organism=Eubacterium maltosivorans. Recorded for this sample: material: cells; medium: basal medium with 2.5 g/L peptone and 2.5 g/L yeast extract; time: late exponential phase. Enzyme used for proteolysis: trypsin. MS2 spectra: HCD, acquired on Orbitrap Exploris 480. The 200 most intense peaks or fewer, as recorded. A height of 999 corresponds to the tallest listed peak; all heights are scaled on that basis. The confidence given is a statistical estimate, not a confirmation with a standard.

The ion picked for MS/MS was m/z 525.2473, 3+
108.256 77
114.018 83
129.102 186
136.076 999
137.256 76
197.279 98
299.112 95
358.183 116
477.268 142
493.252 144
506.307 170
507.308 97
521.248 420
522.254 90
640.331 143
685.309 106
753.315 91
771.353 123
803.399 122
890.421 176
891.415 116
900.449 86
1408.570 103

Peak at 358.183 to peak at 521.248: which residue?
The separation is 163.065, consistent with tyrosine (Y) at residue mass 163.063.

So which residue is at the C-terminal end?
Residue: lysine (K).

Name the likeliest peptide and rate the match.
RSNYYSYYSDKK (very high, 99%)

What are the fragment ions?
mz,ion
477.268,y4
640.331,y5
803.399,y6
890.421,y7
358.183,b3
521.248,b4
771.353,b6
129.102,y1-H2O
493.252,a4
136.076,immonium Y
522.254,b4 M+1

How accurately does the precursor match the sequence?
The expected m/z is 525.2476, making the error -0.5 ppm.